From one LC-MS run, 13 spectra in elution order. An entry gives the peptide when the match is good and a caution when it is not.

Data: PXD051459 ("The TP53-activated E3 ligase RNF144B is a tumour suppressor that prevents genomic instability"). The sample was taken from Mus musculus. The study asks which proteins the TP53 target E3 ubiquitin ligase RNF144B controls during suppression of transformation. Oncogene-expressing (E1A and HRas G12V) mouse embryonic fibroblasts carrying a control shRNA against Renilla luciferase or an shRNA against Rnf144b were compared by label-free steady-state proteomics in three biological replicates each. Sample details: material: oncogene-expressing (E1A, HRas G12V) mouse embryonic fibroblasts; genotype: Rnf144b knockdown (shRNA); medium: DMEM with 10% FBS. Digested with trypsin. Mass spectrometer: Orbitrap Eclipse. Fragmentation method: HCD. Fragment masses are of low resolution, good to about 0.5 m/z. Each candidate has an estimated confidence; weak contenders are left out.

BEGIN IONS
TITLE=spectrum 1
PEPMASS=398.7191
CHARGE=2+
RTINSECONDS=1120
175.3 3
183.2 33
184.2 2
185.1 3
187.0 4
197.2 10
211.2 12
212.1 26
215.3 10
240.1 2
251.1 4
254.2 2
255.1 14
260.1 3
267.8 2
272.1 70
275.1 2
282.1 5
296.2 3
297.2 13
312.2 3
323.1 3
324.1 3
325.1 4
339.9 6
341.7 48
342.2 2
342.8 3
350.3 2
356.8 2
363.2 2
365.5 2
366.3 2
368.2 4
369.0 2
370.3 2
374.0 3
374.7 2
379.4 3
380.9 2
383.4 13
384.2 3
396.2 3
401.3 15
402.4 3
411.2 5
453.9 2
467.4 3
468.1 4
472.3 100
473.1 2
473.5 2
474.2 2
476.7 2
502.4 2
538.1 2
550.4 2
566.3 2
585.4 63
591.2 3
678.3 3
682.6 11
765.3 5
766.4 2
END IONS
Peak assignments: {"212.1": "b3", "254.2": "y2-H2O", "255.1": "y2-NH3", "272.1": "y2", "297.2": "a4", "325.1": "b4", "341.7": "y6++", "396.2": "b5", "401.3": "y3", "402.4": "y3 isotope", "472.3": "y4", "473.1": "y4 isotope", "585.4": "y5", "682.6": "y6"}
Peptide matches:
#1 GGPLAEPR, probability 99%
PTMs: none
Theoretical neutral mass: 795.4239 Da
Observed mass: 795.424 Da

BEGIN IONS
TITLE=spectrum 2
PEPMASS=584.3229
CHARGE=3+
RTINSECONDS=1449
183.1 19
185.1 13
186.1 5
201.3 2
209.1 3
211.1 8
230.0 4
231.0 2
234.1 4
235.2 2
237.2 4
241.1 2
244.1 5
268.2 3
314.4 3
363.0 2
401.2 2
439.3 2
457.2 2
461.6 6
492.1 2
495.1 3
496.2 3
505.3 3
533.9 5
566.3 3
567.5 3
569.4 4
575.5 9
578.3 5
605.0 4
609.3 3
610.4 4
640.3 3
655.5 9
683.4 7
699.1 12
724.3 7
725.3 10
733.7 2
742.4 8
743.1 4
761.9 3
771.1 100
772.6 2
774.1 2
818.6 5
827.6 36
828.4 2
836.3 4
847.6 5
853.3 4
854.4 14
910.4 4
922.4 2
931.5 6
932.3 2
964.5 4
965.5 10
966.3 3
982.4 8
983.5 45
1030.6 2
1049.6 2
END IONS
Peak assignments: {"183.1": "a2", "211.1": "b2", "268.2": "b3", "569.4": "y10++", "605.0": "y11++", "655.5": "y12++", "699.1": "y13++", "725.3": "b15++", "742.4": "y14++", "771.1": "y15++", "827.6": "y16++", "910.4": "b10"}
Peptide matches:
#1 PLGSSTAAPQRPIATQR, probability 99%
PTMs: none
Theoretical neutral mass: 1749.9486 Da
Observed mass: 1749.947 Da

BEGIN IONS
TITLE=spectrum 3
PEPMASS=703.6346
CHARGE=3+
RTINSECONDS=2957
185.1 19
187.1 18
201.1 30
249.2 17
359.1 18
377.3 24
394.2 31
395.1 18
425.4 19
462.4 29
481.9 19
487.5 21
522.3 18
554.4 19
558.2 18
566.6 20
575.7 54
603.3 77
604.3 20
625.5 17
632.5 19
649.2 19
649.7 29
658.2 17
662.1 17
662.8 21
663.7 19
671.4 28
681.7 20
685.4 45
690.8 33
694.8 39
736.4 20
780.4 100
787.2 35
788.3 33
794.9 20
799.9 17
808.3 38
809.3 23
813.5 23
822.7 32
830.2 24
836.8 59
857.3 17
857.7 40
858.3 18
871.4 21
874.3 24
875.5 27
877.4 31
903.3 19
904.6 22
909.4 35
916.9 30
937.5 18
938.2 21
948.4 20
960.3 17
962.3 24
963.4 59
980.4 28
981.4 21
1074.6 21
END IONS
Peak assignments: {"575.7": "y5", "690.8": "y6", "857.7": "y15++", "875.5": "b15++"}
Peptide matches:
#1 FSC(+57.02)PPHFTEMSPDSEPSR at M+1, probability 99%
PTMs: carbamidomethylation on C3
Theoretical neutral mass: 2106.8775 Da
Observed mass: 2107.882 Da (M+1 peak)

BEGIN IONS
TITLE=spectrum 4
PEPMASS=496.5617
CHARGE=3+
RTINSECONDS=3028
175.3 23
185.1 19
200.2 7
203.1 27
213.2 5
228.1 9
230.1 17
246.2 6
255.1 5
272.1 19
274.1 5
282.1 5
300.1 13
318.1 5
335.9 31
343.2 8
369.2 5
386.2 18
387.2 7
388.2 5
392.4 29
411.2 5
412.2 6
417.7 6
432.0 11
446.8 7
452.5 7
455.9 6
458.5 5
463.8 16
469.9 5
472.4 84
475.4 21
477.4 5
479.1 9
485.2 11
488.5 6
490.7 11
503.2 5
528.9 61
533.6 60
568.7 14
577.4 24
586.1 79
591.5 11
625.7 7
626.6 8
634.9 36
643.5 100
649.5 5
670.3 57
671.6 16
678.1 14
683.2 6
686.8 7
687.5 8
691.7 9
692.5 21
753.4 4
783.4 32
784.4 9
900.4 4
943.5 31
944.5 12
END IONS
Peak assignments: {"185.1": "b2-H2O", "203.1": "b2", "255.1": "y2-NH3", "272.1": "y2", "300.1": "b3-H2O", "318.1": "b3", "335.9": "y5++", "369.2": "y3-NH3", "386.2": "y3", "392.4": "y6++", "432.0": "b4", "472.4": "y7++", "490.7": "precursor-H2O+++", "528.9": "y8++", "586.1": "y9++", "643.5": "y10++", "670.3": "y5", "686.8": "y11++", "783.4": "y6", "784.4": "y6 isotope", "943.5": "y7", "944.5": "y7 isotope"}
Peptide matches:
#1 DSN(+0.98)NLC(+57.02)LHFNPR, probability 80%
#2 DSNN(+0.98)LC(+57.02)LHFNPR, probability 10%
Observed mass: 1486.663 Da

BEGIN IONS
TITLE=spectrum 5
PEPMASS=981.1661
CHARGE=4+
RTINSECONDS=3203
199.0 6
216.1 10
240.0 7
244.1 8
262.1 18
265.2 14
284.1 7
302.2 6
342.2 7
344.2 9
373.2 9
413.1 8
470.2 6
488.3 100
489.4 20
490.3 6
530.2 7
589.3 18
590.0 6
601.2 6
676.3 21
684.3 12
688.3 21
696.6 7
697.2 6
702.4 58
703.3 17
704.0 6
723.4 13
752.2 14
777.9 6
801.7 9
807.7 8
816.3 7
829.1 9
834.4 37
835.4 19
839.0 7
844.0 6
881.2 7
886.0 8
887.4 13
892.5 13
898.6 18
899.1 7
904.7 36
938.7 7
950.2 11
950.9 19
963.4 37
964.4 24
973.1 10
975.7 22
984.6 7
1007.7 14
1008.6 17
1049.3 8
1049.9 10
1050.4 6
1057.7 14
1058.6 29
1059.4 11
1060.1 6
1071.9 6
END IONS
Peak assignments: {"216.1": "a2", "262.1": "y2", "373.2": "b3", "470.2": "y4-H2O", "488.3": "y4", "489.4": "y4 isotope", "530.2": "b9++", "589.3": "y5 or b5", "676.3": "y6", "684.3": "b6-H2O", "702.4": "b6", "703.3": "b6 isotope", "801.7": "y22+++ or b21+++", "816.3": "y8-H2O", "829.1": "b14++", "834.4": "y8", "835.4": "y8 isotope", "904.7": "y17++", "963.4": "y9", "964.4": "y9 isotope", "1007.7": "b17++"}
Peptide matches:
#1 KDEESIPMETEETHLEDTAESQQN(+0.98)GEEGTSTPEDK, probability 80%
Observed mass: 3920.635 Da

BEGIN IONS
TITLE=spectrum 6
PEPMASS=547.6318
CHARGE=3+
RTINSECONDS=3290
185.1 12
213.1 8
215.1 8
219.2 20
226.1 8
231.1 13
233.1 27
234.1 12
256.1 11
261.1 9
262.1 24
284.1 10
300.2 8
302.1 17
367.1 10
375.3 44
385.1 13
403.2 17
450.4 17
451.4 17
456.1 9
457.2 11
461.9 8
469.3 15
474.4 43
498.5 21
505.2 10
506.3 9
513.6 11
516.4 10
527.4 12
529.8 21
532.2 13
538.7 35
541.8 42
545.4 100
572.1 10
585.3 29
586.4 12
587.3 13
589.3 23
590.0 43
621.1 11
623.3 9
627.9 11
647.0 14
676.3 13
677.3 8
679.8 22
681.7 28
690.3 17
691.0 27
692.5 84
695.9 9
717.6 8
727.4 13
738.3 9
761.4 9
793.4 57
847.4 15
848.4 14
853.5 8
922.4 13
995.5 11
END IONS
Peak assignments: {"262.1": "y2", "375.3": "y3", "461.9": "y8++", "474.4": "y4", "545.4": "y5", "692.5": "y6", "793.4": "y7", "847.4": "b7", "922.4": "y8"}
Peptide matches:
#1 YILRGDETFAVLSR at M+1, probability 99%
PTMs: none
Theoretical neutral mass: 1638.8730 Da
Observed mass: 1639.874 Da (M+1 peak)

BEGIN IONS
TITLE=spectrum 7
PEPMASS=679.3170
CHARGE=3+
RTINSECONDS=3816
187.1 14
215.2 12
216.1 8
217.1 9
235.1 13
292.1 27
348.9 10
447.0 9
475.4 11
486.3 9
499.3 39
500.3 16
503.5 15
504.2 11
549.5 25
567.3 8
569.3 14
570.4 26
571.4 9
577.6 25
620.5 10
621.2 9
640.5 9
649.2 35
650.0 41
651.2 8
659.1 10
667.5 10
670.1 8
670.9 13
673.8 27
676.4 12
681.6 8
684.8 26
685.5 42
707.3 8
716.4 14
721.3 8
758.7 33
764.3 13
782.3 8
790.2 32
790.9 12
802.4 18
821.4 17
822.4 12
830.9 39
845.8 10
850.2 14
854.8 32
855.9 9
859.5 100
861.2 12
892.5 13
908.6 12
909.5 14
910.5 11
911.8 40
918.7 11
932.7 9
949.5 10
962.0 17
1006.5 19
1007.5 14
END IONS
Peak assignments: {"292.1": "a3", "447.0": "y10++", "475.4": "y11++", "499.3": "y5", "500.3": "y5 isotope", "504.2": "b6-NH3 or y12++", "570.4": "y6", "571.4": "y6 isotope", "577.6": "y13++", "649.2": "y15++", "684.8": "y16++", "707.3": "y7", "721.3": "b8-H2O", "758.7": "y17++", "764.3": "y8", "821.4": "y9", "830.9": "y19++", "892.5": "y10", "932.7": "y21++", "949.5": "y11", "1006.5": "y12", "1007.5": "y12 isotope"}
Peptide matches:
#1 GN(+0.98)FGGSFAGSFGGAGGHAPGVAR, probability 50%
Observed mass: 2034.929 Da

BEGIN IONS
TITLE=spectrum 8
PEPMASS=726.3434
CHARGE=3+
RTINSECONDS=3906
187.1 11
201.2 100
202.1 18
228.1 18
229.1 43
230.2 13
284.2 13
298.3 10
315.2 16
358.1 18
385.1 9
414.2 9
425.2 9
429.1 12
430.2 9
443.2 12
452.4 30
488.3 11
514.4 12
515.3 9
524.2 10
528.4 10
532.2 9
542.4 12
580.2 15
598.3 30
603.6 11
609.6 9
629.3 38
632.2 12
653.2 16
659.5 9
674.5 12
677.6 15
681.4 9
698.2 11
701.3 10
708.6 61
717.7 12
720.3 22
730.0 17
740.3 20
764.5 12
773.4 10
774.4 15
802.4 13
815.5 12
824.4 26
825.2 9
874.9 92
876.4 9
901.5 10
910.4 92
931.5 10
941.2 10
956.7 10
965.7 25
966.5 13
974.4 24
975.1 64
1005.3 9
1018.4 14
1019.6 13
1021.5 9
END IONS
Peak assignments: {"201.2": "a2 or y3++", "229.1": "b2", "358.1": "b3", "429.1": "b4", "488.3": "y4", "674.5": "y5", "730.0": "y12++", "773.4": "y13++", "802.4": "y6", "874.9": "y15++", "910.4": "y16++", "931.5": "y7", "974.4": "y17++", "1018.4": "y8"}
Peptide matches:
#1 DLEATTSESHSSEQWSLLR at M+1, probability 99%
PTMs: none
Theoretical neutral mass: 2175.0080 Da
Observed mass: 2176.008 Da (M+1 peak)

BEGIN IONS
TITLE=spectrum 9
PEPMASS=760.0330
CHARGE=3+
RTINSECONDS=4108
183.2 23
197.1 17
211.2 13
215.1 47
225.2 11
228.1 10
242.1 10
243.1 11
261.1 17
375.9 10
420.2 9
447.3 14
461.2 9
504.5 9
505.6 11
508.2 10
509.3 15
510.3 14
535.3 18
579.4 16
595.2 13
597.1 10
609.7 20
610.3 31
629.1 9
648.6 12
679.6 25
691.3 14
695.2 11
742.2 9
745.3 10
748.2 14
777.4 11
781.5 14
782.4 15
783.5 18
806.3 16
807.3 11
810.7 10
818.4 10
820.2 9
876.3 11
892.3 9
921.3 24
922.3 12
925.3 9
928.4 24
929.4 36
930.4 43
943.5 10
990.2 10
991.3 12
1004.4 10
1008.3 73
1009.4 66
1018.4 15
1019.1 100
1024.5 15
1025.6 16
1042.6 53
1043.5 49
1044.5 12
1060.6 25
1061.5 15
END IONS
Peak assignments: {"215.1": "a2", "243.1": "b2", "261.1": "y2", "447.3": "y4", "461.2": "y8++", "509.3": "b5-H2O", "579.4": "b11++", "609.7": "y11++", "679.6": "b13++ or y19+++", "691.3": "y6", "777.4": "b7", "806.3": "y7", "807.3": "y7 isotope", "921.3": "y8", "922.3": "y8 isotope", "990.2": "y18++ or y9-H2O", "991.3": "y9-NH3", "1008.3": "y9", "1018.4": "y19++", "1042.6": "b10-H2O", "1060.6": "b10", "1061.5": "b10 isotope"}
Peptide matches:
#1 EIGNLLHPSVPISN(+0.98)DEDADNK, probability 95%
PTMs: deamidation on N14
Theoretical neutral mass: 2277.0761 Da
Observed mass: 2277.077 Da

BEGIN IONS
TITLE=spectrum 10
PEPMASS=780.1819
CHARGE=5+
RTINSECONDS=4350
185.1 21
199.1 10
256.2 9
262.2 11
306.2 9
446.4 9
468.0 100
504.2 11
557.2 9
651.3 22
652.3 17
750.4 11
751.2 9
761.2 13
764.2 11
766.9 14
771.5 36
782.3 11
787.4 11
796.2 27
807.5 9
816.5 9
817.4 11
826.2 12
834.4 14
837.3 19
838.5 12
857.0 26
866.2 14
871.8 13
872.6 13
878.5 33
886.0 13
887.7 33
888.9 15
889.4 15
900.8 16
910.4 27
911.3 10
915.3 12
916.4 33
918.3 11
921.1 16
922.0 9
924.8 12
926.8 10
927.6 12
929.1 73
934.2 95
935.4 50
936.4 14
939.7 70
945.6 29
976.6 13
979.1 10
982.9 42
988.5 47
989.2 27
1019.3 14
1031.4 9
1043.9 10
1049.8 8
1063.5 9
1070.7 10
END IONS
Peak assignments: {"185.1": "b2", "262.2": "y2", "468.0": "y8++", "504.2": "y4", "651.3": "y5", "750.4": "y6", "837.3": "y7", "838.5": "y7 isotope", "916.4": "b26+++ or y8-H2O", "934.2": "y8", "988.5": "b28+++", "1063.5": "y9"}
Peptide matches:
#1 AINSLGIHVLDSSRPTDPLSHSSNC(+57.02)SSEPSVFIEDK at M+1, probability 85%
PTMs: carbamidomethylation on C25
Theoretical neutral mass: 3894.8694 Da
Observed mass: 3895.873 Da (M+1 peak)

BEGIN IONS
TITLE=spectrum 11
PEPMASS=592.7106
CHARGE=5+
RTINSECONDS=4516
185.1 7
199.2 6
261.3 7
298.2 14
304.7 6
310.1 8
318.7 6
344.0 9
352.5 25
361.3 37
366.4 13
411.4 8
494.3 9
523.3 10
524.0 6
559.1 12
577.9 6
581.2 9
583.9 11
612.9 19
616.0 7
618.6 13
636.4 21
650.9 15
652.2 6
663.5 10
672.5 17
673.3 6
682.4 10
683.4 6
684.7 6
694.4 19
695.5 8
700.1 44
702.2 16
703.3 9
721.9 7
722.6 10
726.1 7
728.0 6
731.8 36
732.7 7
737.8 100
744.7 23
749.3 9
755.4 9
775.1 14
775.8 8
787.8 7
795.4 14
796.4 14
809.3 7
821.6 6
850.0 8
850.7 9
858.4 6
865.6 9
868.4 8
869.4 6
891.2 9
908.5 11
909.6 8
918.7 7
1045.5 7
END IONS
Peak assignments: {"199.2": "y3++", "310.1": "y2", "318.7": "b6++", "494.3": "y4", "523.3": "y9++", "559.1": "y10++", "581.2": "y5", "612.9": "y17+++", "636.4": "b6", "672.5": "y12++", "682.4": "y6", "700.1": "y19+++", "737.8": "y20+++", "744.7": "b14++", "749.3": "b7", "795.4": "y7", "821.6": "y15++", "850.0": "y16++", "865.6": "b16++", "908.5": "y8", "909.6": "y8 isotope", "918.7": "y17++", "1045.5": "y9"}
Peptide matches:
#1 GPDHQTILFNHGAVQNIAHLLTSPSYK at M+1, probability 98%
PTMs: none
Theoretical neutral mass: 2957.5148 Da
Observed mass: 2958.517 Da (M+1 peak)

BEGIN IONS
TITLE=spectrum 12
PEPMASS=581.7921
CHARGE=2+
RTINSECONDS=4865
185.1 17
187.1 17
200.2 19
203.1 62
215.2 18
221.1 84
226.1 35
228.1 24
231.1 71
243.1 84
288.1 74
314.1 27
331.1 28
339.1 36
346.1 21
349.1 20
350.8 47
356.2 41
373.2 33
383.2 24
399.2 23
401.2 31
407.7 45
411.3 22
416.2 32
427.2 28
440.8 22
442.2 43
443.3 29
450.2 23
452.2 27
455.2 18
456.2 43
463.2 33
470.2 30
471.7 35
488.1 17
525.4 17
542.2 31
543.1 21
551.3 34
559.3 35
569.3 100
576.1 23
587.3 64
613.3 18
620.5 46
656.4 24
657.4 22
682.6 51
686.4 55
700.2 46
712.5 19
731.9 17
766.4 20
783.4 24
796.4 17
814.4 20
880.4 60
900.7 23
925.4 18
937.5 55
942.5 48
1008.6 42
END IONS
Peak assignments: {"203.1": "a2 or y2-H2O", "221.1": "y2", "231.1": "b2", "288.1": "b3", "331.1": "y3-H2O", "349.1": "y3", "383.2": "b4-H2O", "401.2": "b4", "463.2": "y4", "470.2": "b5-H2O", "569.3": "b6-H2O", "587.3": "b6", "796.4": "b8-H2O", "814.4": "b8", "925.4": "b9-NH3", "942.5": "b9"}
Peptide matches:
#1 TEGLSVLNQAM, probability 99%
PTMs: none
Theoretical neutral mass: 1161.5700 Da
Observed mass: 1161.570 Da
Termini: one end was not made by the enzyme

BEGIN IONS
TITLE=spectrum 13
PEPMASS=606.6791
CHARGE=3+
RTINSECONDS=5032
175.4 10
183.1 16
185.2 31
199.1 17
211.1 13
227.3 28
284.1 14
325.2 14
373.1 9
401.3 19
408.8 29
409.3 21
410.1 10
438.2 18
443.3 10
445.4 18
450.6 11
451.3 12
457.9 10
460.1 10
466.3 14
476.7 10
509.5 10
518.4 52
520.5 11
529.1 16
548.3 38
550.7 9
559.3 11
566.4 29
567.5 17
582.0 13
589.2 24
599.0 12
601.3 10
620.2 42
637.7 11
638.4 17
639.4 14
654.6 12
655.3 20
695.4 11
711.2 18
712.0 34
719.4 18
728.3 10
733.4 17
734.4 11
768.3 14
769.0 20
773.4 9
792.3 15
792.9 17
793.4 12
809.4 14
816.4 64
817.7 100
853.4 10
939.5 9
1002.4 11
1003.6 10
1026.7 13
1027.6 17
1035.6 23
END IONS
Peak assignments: {"183.1": "a2", "211.1": "b2", "438.2": "b4", "445.4": "b8++", "548.3": "b5-H2O", "566.4": "b5", "620.2": "y5", "719.4": "y6", "792.3": "b7", "816.4": "y7", "1002.4": "b9", "1026.7": "y9"}
Peptide matches:
#1 PLVQQPEPLPVQVAFR, probability 99%
PTMs: none
Theoretical neutral mass: 1817.0200 Da
Observed mass: 1817.015 Da